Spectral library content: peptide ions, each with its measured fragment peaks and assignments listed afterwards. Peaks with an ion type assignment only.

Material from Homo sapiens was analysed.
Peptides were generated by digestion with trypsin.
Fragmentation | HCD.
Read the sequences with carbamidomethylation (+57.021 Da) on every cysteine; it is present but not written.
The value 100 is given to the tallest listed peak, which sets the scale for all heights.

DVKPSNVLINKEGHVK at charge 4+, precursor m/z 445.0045
[110.0715,15] (immonium H) | [129.1024,100] (y1-H2O) | [130.0863,21] (y1-NH3) | [147.1125,26] (y1) | [187.1079,72] (a2) | [215.1026,10] (b2) | [246.1806,13] (y2) | [281.1249,5] (PSN-H2O internal) |
[294.1557,4] (GHV internal) | [299.1348,17] (PSN internal) | [324.1296,15] (EGH internal) | [383.2404,4] (y3) | [398.2035,15] (PSNV internal) | [406.2235,23] (y7^2) | [423.1997,10] (EGHV internal) | [427.2288,9] (KPSN internal) |
[440.2611,20] (y4) | [452.2227,4] (KEGH internal) | [462.7665,15] (y8^2) | [509.2710,11] (b5-H2O) | [519.3090,3] (y9^2) | [551.2957,16] (y5-H2O) | [569.3045,28] (y5) | [624.2943,10] (b6-NH3) |
[641.3231,20] (b6) | [697.3983,24] (y6) | [740.3900,4] (b7) | [794.4111,12] (y7-NH3) | [811.4396,33] (y7) | [924.5154,12] (y8)
Probability correct: 99%

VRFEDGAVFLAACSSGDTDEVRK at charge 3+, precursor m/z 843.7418
[120.0803,43] (b2-NH3^2) | [129.1018,15] (y1-H2O) | [133.0427,15] (immonium C(cam)) | [147.1127,5] (y1) | [185.1280,5] (LA internal) | [228.1337,6] (GAV internal) | [232.0738,6] (AC internal) | [233.1641,6] (FL-CO internal) |
[261.1592,9] (FL internal) | [303.2130,4] (y2) | [332.1958,5] (FLA internal) | [402.2803,12] (y3) | [437.7234,17] (b8^2) | [511.2569,21] (b9^2) | [531.3232,19] (y4) | [567.7988,10] (b10^2) |
[603.3190,5] (b11^2) | [627.2733,8] (y11^2) | [646.3503,8] (y5) | [647.3126,18] (b5) | [698.3116,6] (y13^2) | [747.3972,24] (y6) | [775.3711,47] (b7) | [846.4467,13] (a8) |
[862.4258,7] (y7) | [874.4390,100] (b8) | [919.4457,28] (y8) | [993.5129,11] (a9) | [1006.4766,36] (y9) | [1021.5071,92] (b9) | [1075.4952,5] (y10-H2O) | [1093.5089,47] (y10) |
[1106.5951,9] (a10) | [1134.5920,20] (b10) | [1177.6385,7] (a11) | [1205.6263,21] (b11) | [1236.5128,4] (y11-NH3) | [1248.6624,6] (a12) | [1253.5381,42] (y11) | [1276.6626,14] (b12) |
[1324.5739,39] (y12) | [1395.6133,29] (y13) | [1508.6910,8] (y14)
Probability correct: 99%

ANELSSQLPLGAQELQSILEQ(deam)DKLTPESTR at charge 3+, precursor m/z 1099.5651
[186.0862,24] (b2) | [216.0967,10] (SQ internal) | [242.1486,8] (QL internal) | [244.0915,11] (NE internal) | [268.1643,6] (PLG internal) | [298.1014,15] (b3-NH3) | [315.1278,60] (b3) | [329.1797,7] (SQL internal) |
[330.1654,7] (ELS internal) | [339.2002,10] (QLP internal) | [357.1765,6] (NEL internal) | [363.1971,15] (y3) | [371.1912,8] (QEL internal) | [411.1855,7] (b4-NH3) | [416.2110,14] (LSSQ internal) | [428.2106,17] (b4) |
[442.2287,7] (AQEL internal) | [467.2592,10] (PLGAQ internal) | [497.2336,6] (b5-H2O) | [499.2502,8] (QELQ internal) | [515.2452,11] (b5) | [589.2902,68] (y5) | [596.3007,16] (PLGAQE internal) | [690.3378,38] (y6) |
[730.3349,12] (b7) | [803.4176,15] (y7) | [843.4233,13] (b8) | [931.5118,29] (y8) | [1046.5492,7] (y9) | [1094.0668,6] (y19^2) | [1122.5708,16] (y20^2) | [1175.5846,16] (y10) |
[1218.6323,9] (y22-H2O^2) | [1227.6333,100] (y22^2) | [1284.1793,14] (y23^2) | [1304.6251,25] (y11) | [1417.7083,38] (y12) | [1530.7933,16] (y13) | [1617.8242,36] (y14) | [1728.8845,8] (y15-NH3) |
[1745.8777,16] (y15) | [1988.0383,8] (y17)
Probability correct: 99%